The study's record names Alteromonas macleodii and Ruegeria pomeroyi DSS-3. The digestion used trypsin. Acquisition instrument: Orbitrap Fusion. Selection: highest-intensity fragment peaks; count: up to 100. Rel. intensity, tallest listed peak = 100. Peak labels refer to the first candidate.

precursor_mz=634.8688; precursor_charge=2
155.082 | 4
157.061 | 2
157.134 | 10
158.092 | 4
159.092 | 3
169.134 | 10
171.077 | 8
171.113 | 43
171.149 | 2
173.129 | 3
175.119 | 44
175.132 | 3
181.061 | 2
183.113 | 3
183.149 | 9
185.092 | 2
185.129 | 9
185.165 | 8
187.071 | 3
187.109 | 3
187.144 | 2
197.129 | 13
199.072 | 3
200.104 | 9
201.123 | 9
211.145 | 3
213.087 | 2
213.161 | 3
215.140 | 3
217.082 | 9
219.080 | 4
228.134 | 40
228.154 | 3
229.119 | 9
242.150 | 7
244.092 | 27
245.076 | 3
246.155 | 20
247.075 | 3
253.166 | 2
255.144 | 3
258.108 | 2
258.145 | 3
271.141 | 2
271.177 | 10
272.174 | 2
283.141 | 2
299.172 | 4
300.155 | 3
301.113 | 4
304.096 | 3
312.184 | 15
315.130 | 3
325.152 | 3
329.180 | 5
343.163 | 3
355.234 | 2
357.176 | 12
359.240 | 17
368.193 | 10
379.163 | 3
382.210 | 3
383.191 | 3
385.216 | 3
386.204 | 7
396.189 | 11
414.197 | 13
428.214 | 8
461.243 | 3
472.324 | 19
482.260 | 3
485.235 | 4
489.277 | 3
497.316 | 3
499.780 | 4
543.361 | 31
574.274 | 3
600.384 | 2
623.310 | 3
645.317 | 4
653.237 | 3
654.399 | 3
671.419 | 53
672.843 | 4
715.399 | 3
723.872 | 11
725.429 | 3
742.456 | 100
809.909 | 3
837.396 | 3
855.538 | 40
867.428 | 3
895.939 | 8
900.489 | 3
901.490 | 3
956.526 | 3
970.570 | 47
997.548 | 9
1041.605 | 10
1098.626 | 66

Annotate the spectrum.
y1: 175.119
y2: 246.155
y3: 359.240
y4: 472.324
y5: 543.361
y6: 671.419
y7: 742.456
y8: 855.538
y9: 970.570
y10: 1041.605
y11: 1098.626
b2: 171.113
b3: 228.134
b4: 299.172
b5: 414.197
y1-NH3: 158.092
y6-NH3: 654.399
y7-NH3: 725.429
b5-H2O: 396.189
a4: 271.177
a5: 386.204
LA-CO internal: 157.134
LA internal: 185.129
AD internal: 187.071
AQ internal: 200.104
DL-CO internal: 201.123
DL internal: 229.119
IGA internal: 242.150
GAD internal: 244.092
AQA internal: 271.141
ADL internal: 300.155
IGAD internal: 357.176
DLAQ internal: 428.214

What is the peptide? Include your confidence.
#1 GIGADLAQALLAR | confident, 99%

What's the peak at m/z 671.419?
The ion y6 gives the peak at m/z 671.419; it corresponds to the last 6 residues (QALLAR), charge 1+.